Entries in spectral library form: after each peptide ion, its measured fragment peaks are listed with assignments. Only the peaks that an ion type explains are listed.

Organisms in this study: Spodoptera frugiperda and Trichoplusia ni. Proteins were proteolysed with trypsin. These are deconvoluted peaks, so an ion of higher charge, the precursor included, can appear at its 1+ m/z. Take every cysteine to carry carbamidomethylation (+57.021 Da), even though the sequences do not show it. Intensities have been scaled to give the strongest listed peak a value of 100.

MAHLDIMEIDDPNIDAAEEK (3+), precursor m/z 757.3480
130.086	3	y1-NH3
147.113	3	y1
212.103	25	int PN
258.147	5	y2-H2O
276.156	12	y2
340.145	18	b3
405.199	5	y3
440.213	5	int DPNI
453.227	6	b4
476.236	16	y4
547.277	14	y5
568.257	29	b5
653.342	6	a6
662.305	39	y6
681.342	56	b6
775.386	20	y7
812.382	26	b7
889.429	29	y8
941.424	79	b8
986.477	100	y9
1101.512	6	y10
1216.531	13	y11
Confidence: firm